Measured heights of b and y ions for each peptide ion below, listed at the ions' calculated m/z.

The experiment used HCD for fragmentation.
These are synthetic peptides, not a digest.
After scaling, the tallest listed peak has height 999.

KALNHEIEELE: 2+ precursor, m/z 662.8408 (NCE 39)
148.060: 999 <y1>
347.188: 799 <b6 2+>
693.368: 689 <b6>
261.145: 529 <y2>
564.325: 400 <b5>
468.251: 310 <b8 2+>
403.730: 290 <b7 2+>
935.495: 260 <b8>
1064.537: 240 <b9>
806.452: 220 <b7>
282.666: 210 <b5 2+>
532.772: 170 <b9 2+>
313.223: 60 <b3>
427.266: 60 <b4>
200.139: 50 <b2>

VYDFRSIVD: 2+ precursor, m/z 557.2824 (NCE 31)
851.426: 999 <y7>
881.452: 490 <b7>
1014.489: 380 <y8>
736.399: 360 <y6>
233.113: 210 <y2>
263.139: 190 <b2>
768.367: 130 <b6>
134.045: 100 <y1>
980.520: 70 <b8>
378.166: 50 <b3>
589.330: 50 <y5>
384.687: 30 <b6 2+>
681.336: 30 <b5>
441.229: 20 <b7 2+>

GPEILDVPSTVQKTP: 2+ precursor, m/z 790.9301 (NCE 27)
857.473: 999 <y8>
724.388: 939 <b7>
284.124: 839 <b3>
397.208: 529 <b4>
733.398: 440 <b14 2+>
1071.568: 430 <y10>
1184.652: 400 <y11>
956.541: 390 <y9>
510.292: 360 <b5>
625.319: 270 <b6>
217.118: 210 <y2>
345.213: 190 <y3>
155.081: 160 <b2>
116.071: 150 <y1>
473.272: 150 <y4>
1297.736: 100 <y12>
1236.647: 90 <b12>
1108.589: 80 <b11>
1364.742: 50 <b13>
1465.790: 50 <b14>
572.340: 40 <y5>
673.388: 40 <y6>
760.420: 40 <y7>
1009.520: 40 <b10>
649.372: 20 <y12 2+>
821.440: 20 <b8>
908.472: 20 <b9>
1426.779: 20 <y13>
682.875: 10 <b13 2+>
762.419: 10 <y14 2+>

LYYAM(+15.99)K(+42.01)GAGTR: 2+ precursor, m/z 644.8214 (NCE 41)
461.247: 999 <y5>
175.119: 969 <y1>
631.352: 689 <y6>
277.155: 639 <b2>
333.188: 290 <y3>
404.225: 250 <y4>
276.167: 120 <y2>
778.388: 100 <y7>
849.425: 100 <y8>
440.218: 70 <b3>
425.216: 60 <y8 2+>
389.697: 40 <y7 2+>
1012.488: 30 <y9>

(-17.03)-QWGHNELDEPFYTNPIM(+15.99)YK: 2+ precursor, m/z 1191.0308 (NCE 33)
735.284: 999 <b6>
1092.438: 879 <b9>
606.242: 829 <b5>
963.396: 819 <b8>
492.199: 669 <b4>
667.348: 639 <y5>
457.212: 569 <y3>
848.369: 440 <b7>
310.176: 300 <y2>
1289.623: 230 <y10>
1336.559: 180 <b11>
781.391: 170 <y6>
147.113: 140 <y1>
882.439: 120 <y7>
1714.713: 100 <b14>
1045.502: 90 <y8>
1499.623: 80 <b12>
1418.666: 60 <y11>
1533.693: 60 <y12>
570.296: 50 <y4>
1189.491: 50 <b10>
595.249: 30 <b10 2+>
1600.670: 30 <b13>
1646.777: 30 <y13>
546.723: 20 <b9 2+>
767.350: 20 <y12 2+>
1013.964: 20 <y16 2+>
1042.475: 20 <y17 2+>

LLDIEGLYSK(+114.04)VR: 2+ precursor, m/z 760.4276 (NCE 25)
936.526: 999 <y7>
1065.569: 849 <y8>
766.421: 729 <y5>
342.202: 589 <b3>
603.357: 380 <y4>
1293.680: 330 <y10>
647.344: 300 <y10 2+>
584.329: 200 <b5>
641.350: 180 <b6>
754.435: 180 <b7>
879.505: 180 <y6>
1178.653: 170 <y9>
455.286: 160 <b4>
227.175: 150 <b2>
703.886: 130 <y11 2+>
175.119: 100 <y1>
274.187: 90 <y2>
516.325: 90 <y3>
589.830: 80 <y9 2+>
917.498: 70 <b8>
533.288: 60 <y8 2+>
1345.736: 50 <b11>
1004.530: 30 <b9>
1246.668: 30 <b10>
1406.764: 20 <y11>

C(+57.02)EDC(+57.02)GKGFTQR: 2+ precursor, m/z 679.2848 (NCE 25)
608.315: 999 <y5>
534.748: 789 <y9 2+>
477.235: 679 <y8 2+>
1068.489: 549 <y9>
405.107: 539 <b3>
953.462: 450 <y8>
793.432: 390 <y7>
290.081: 230 <b2>
404.225: 220 <y3>
750.255: 220 <b6>
175.119: 160 <y1>
622.160: 130 <b5>
551.294: 110 <y4>
565.138: 100 <b4>
599.269: 100 <y10 2+>
736.410: 90 <y6>
303.178: 80 <y2>
954.344: 80 <b8>

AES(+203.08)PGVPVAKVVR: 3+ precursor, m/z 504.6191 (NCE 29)
768.509: 999 <y7>
511.329: 679 <y10 2+>
201.087: 190 <b2>
384.758: 180 <y7 2+>
1021.652: 130 <y10>
924.599: 70 <y9>
434.292: 40 <y8 2+>
462.803: 40 <y9 2+>
572.388: 40 <y5>
175.119: 30 <y1>
867.577: 30 <y8>
373.256: 20 <y3>
501.351: 20 <y4>
671.456: 20 <y6>
274.187: 10 <y2>